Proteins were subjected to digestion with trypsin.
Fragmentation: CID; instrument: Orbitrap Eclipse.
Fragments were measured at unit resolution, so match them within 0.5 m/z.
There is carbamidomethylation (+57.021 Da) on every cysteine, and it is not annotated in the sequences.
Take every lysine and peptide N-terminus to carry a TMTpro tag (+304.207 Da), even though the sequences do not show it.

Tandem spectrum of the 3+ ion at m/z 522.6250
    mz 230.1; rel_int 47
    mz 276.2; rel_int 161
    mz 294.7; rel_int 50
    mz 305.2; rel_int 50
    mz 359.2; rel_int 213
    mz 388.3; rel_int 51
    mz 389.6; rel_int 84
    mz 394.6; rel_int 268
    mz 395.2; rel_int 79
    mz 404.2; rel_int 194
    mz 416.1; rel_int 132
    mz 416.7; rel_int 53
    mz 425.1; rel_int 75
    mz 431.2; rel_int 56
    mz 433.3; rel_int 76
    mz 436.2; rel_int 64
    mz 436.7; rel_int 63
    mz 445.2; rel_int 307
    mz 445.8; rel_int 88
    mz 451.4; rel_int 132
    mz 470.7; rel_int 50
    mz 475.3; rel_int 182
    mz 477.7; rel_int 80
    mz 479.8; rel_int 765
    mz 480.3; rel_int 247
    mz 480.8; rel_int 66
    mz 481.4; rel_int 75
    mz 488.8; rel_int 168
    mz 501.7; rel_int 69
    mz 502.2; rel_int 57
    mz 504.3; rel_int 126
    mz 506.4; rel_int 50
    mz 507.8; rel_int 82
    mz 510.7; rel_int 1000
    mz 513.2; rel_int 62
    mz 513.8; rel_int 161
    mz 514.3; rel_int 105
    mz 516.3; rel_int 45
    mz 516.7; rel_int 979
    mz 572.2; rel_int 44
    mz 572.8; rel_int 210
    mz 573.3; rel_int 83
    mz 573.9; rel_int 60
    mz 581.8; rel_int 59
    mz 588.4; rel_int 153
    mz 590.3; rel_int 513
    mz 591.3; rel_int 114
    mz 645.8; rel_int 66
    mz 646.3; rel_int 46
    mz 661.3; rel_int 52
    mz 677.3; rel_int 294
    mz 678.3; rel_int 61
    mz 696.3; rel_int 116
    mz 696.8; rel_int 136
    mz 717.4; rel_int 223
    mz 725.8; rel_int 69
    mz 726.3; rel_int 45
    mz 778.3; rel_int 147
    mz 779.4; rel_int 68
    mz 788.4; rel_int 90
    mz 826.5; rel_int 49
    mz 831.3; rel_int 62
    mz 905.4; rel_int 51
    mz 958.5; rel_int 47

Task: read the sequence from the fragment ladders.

With m/z 522.6250 and charge 3+, the precursor has a neutral mass of 1564.853 Da.

From a start of water plus a proton (19.018), the y ions read from the C-terminal end:
y2 276.2: +257.2 = possibly A + W, or C(+57.02) + P, or E + Q, or R + T
y3 404.2: +128.0 = Q
y4 590.3: +186.1 = W
y5 677.3: +87.0 = S
y6 778.3: +101.0 = T
Remaining mass between the last y ion and MH+: 787.6 = an unassigned stretch

b ladder as read from the N-terminus, with a proton (1.007) as the base:
b2 475.3: +474.3 = possibly A + V, or G + L/I, after taking off the terminal +304.21
b3 588.4: +113.1 = L/I
b4 717.4: +129.0 = E
b5 788.4: +71.0 = A

So far the sequence reads <gap 474.3>LEATSWQ<gap 257.2>, with masses in place of the unread parts. L = Leu or Ile.

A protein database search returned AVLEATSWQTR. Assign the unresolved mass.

474.3 Da is [TMTpro]-AV, whose residues add up to 474.313.
257.2 Da is TR, whose residues add up to 257.149.
Peptide mass: 1564.853 Da (calculated).

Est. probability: 99%
Identified fragments: 276.2 y2 | 404.2 y3 | 590.3 y4 | 677.3 y5 | 778.3 y6 | 389.6 y6^2 | 425.1 y7^2 | 475.3 b2 | 588.4 b3 | 717.4 b4 | 359.2 b4^2 | 788.4 b5 | 394.6 b5^2 | 445.2 b6^2 | 488.8 b7^2 | 581.8 b8^2 | 645.8 b9^2 | 696.8 b10^2 | 831.3 y7-H2O | 416.1 y7-H2O^2 | 436.2 b6-H2O^2 | 958.5 b7-H2O | 479.8 b7-H2O^2 | 572.8 b8-H2O^2 | 516.7 parent-H2O^3 | 591.3 y4 iso1 | 678.3 y5 iso1 | 779.4 y6 iso1